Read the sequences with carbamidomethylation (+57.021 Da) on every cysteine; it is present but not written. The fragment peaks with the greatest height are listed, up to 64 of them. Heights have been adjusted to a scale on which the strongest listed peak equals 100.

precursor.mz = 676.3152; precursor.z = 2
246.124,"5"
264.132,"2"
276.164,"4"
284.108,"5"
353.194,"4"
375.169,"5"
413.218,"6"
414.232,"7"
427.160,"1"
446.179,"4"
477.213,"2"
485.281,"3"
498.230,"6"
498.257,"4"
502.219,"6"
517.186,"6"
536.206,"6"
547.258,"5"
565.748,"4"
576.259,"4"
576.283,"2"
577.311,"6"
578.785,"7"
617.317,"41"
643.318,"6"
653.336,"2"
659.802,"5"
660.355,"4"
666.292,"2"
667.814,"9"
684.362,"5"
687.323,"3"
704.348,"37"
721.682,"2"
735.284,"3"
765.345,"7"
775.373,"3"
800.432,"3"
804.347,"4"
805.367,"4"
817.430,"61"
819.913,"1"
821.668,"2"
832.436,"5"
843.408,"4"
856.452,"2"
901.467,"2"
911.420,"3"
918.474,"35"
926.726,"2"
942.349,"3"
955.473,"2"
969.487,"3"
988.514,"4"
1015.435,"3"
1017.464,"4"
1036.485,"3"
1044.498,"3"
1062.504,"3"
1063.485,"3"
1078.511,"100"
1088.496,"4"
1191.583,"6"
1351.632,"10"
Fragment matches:
y2 276.164
y3 413.218
y5 617.317
y6 704.348
y7 817.430
y8 918.474
y9 1078.511
y10 1191.583
y6-NH3 687.323
y8-NH3 901.467
b4-H2O 517.186
a2 246.124
prec-NH3++ 667.814
int ICT 375.169
Candidate: CICTLSGFHTR
ID confidence: confident, 99%
Modifications: only the fixed ones; Monoisotopic mass: 1350.6173 Da; Source protein: Probable cytosolic iron-sulfur protein assembly protein CIAO1 (Ciao1, Q99KN2); Protein's organism: Mus musculus; Stretches of unproven order: G7-F8, T10-R11

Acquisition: The analysed material came from Mus musculus. Cleaved with trypsin. Instrument of acquisition: timsTOF Pro. Multiply charged fragments may be listed at their singly charged m/z, since the data were charge-deconvoluted.